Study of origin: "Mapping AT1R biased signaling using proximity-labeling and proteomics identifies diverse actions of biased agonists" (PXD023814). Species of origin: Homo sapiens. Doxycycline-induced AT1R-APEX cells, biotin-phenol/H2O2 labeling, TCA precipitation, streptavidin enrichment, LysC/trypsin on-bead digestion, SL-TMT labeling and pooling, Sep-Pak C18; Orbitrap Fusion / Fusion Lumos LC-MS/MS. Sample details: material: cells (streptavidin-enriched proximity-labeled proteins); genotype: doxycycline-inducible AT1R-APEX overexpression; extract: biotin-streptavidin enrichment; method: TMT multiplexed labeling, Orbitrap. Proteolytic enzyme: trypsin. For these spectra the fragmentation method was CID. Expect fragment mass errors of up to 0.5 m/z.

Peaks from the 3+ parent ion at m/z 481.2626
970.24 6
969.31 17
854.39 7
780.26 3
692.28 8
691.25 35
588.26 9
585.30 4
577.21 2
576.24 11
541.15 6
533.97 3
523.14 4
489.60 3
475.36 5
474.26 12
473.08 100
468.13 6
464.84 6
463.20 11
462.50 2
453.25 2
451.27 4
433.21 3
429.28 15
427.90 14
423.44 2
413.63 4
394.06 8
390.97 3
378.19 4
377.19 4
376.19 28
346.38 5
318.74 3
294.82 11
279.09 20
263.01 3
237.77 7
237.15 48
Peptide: [TMT6plex]-AQFDYDPK[TMT6plex]
Est. probability: 0.99
Mods: a TMT 6/10/11-plex tag on the N-terminus and a TMT 6/10/11-plex tag on K8
Molecular formula: C61[13C]8H102N12[15N]2O19
Theoretical neutral mass: 1440.7655 Da
Precursor mass error: +0.3 ppm
Protein's organism: Homo sapiens
Observed mass: 1440.766 Da
Order taken from the database: A1-Q2
Identified fragments: 237.15 y2 2+, 294.82 y3 2+, 376.19 y1, 377.19 y1 isotope, 427.90 b5 2+, 429.28 b2, 473.08 y2, 474.26 y2 isotope, 576.24 b3, 577.21 b3 isotope, 588.26 y3, 691.25 b4, 692.28 b4 isotope, 854.39 b5, 969.31 b6, 970.24 b6 isotope